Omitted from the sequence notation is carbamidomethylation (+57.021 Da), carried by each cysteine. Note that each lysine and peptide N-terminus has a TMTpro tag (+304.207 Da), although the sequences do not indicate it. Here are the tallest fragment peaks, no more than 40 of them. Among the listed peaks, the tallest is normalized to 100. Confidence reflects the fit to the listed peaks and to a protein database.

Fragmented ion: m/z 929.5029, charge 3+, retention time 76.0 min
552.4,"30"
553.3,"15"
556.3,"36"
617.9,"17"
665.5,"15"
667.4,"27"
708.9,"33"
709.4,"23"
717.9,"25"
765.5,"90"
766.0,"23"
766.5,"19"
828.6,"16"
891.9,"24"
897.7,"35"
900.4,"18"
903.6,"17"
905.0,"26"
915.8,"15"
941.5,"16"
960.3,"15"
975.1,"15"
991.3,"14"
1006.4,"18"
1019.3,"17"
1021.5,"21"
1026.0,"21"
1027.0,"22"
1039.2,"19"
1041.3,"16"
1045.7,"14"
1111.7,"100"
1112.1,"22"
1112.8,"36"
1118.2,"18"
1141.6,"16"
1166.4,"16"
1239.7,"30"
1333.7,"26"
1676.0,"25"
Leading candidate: QGASGGNTQEVTLQPGEYITK
Match probability: 90%
Mods: only the fixed ones; Elemental formula: C108[13C]14H198N28[15N]4O41; Calculated mass: 2785.4743 Da; Explained intensity: 50%; Cleavages seen: 9 of 20; Measured neutral mass: 2785.487 Da
Annotation: y7 at 1111.7, b13-H2O^2+ at 765.5, y7^2+ at 556.3, b12-H2O^2+ at 708.9, y2 at 552.4, y8 at 1239.7, b11^2+ at 667.4, b11 at 1333.7, b14 at 1676.0, b12^2+ at 717.9, b19^2+ at 1118.2, b10^2+ at 617.9, y4 at 828.6, y3 at 665.5, b16^2+ at 915.8

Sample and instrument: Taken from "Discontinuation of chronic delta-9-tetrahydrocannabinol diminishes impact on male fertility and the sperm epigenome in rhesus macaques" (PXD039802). Sample source (organism): Macaca mulatta. Sample conditions: run type: fraction series; material: seminal fluid; mixed conditions: pre-THC, moderate THC, heavy THC and post-discontinuation samples plus pooled reference. The protein sample was treated with trypsin for digestion. Note that the instrument was Orbitrap Fusion. MS2 resolution: low (0.5 m/z tolerance).